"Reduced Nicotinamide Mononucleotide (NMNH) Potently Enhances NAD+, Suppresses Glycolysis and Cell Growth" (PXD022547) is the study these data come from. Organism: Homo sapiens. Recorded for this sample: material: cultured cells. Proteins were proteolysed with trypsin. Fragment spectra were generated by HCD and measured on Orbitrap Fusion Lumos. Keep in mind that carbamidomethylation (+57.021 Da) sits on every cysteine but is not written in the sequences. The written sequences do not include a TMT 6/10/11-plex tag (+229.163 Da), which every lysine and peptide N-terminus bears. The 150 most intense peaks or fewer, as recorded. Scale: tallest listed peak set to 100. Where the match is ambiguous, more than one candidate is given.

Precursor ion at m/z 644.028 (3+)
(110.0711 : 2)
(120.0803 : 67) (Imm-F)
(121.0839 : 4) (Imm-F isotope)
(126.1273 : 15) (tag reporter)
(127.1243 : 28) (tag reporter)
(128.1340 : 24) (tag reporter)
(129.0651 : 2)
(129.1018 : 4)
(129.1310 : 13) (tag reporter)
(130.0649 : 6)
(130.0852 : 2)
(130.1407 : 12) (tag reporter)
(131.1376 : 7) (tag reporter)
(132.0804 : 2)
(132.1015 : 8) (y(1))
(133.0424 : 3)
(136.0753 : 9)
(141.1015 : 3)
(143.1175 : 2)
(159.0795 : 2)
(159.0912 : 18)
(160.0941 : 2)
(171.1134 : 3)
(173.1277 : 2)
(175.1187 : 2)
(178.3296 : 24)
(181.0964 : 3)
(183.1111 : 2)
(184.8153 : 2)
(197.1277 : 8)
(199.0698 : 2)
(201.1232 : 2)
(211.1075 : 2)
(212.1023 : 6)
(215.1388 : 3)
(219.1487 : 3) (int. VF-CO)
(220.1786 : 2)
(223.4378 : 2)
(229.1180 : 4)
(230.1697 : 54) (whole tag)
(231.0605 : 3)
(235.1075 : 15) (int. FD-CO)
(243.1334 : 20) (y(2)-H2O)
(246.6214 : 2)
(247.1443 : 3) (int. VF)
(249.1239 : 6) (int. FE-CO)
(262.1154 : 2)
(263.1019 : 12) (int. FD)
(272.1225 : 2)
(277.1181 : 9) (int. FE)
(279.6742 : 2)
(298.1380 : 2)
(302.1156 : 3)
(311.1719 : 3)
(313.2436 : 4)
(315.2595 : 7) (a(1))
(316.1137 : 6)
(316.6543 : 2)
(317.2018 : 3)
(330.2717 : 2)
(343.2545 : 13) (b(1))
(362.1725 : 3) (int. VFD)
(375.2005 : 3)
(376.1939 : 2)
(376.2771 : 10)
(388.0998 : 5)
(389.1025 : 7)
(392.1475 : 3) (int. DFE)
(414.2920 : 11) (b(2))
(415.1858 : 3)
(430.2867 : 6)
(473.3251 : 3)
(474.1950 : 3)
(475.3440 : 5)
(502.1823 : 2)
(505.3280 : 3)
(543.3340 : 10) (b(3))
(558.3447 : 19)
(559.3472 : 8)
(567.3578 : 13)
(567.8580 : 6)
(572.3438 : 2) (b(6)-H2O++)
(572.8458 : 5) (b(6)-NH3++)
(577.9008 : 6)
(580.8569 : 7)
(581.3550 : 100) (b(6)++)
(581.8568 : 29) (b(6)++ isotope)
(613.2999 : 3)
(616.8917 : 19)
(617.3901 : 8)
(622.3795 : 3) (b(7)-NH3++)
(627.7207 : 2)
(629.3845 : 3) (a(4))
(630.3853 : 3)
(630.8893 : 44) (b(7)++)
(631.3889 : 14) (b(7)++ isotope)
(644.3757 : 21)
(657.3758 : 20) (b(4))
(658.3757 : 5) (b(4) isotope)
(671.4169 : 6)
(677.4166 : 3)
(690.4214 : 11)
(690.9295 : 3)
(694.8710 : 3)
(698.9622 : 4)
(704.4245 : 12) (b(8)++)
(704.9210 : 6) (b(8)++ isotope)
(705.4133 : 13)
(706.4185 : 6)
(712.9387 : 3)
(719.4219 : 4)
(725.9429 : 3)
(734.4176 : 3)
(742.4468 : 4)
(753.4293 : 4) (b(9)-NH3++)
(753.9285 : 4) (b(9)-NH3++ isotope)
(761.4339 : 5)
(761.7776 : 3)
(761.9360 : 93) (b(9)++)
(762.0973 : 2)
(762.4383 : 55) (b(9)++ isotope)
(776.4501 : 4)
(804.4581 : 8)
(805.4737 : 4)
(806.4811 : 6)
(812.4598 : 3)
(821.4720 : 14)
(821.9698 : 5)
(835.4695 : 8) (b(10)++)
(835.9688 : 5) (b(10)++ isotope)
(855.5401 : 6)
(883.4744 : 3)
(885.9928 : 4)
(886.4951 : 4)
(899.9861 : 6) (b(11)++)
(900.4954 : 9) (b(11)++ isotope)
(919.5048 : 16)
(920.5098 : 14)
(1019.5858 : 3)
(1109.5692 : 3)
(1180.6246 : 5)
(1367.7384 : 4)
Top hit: IAENFKVFDFEL
Probability: 99%
Modifications: only the fixed ones
Backbone bonds with an ion: 10 of 11
Protein match: Aldo-keto reductase family 1 member B1 (AKR1B1, P15121)
Position in protein: 270-281
Species: Homo sapiens
Observed mass: 1929.062 Da
Termini: one end was not made by the enzyme